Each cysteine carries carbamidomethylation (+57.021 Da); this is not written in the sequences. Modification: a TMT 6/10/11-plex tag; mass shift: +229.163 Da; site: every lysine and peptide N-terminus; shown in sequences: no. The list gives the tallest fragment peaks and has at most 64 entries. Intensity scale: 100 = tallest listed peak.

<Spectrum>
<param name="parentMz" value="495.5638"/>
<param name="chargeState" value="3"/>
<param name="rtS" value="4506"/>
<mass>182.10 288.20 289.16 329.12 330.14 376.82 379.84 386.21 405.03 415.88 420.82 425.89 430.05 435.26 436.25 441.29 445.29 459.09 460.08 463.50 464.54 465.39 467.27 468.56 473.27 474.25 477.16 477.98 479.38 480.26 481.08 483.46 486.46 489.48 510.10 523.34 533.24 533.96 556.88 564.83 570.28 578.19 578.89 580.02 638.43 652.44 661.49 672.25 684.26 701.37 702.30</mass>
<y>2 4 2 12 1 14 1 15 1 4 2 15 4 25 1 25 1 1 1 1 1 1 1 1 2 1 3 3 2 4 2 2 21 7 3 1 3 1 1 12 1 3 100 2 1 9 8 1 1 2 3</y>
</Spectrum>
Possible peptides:
#1 TRENECHFY (confidence 90%)
Modified residues: only the fixed ones
Elemental formula: C61[13C]4H94N17[15N]O20S
Theoretical neutral mass: 1483.6717 Da
Precursor mass error: -1.4 ppm
Intensity explained: 43%
Source protein: Peroxiredoxin-4 (Prdx4, Q9Z0V5)
Protein positions: 48-56
Measured neutral mass: 1483.670 Da
Residues the ladder does not order: T1-E3, N4-H7
Explained peaks: 329.12 -> y2 | 435.26 -> y6²⁺ | 578.89 -> b7²⁺ | 652.44 -> b8²⁺

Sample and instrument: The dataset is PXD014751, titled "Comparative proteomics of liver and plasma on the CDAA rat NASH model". Source organism: Rattus norvegicus. Sample conditions: strain: Han Wistar (RjHan:WI); time: 12 weeks on diet; diet: CDAA and CSAA animals mixed in one TMT plex. Proteolysis: trypsin. The measurements used Orbitrap Fusion Lumos as the mass spectrometer and CID for fragmentation. Fragments were measured at unit resolution, so match them within 0.5 m/z.